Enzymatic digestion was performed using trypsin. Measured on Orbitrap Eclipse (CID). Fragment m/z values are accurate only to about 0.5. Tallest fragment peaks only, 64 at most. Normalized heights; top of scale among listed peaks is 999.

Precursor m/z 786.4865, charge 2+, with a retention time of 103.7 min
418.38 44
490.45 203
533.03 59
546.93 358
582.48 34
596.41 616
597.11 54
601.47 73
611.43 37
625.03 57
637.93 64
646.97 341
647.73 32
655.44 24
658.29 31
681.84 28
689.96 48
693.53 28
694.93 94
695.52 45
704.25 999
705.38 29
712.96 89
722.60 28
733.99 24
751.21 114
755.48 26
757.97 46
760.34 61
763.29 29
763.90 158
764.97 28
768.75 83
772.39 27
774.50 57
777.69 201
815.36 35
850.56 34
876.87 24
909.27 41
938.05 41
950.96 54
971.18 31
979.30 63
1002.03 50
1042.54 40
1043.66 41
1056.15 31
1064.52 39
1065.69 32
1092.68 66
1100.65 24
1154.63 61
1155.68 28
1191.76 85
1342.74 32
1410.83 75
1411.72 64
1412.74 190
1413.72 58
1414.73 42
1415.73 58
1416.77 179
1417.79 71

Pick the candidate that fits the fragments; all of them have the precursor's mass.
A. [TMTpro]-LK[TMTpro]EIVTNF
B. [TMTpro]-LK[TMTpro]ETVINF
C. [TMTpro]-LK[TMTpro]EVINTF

[TMTpro]-LK[TMTpro]EIVTNF, choice A.

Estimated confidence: 0.99
Peak labels: y7 (1154.63) | b1 (418.38) | b2 (850.56) | b4 (1092.68) | b4^2+ (546.93) | b5 (1191.76) | b5^2+ (596.41) | b6^2+ (646.97) | b7^2+ (704.25) | b7-H2O^2+ (694.93) | precursor-H2O^2+ (777.69) | y7 M+1 (1155.68)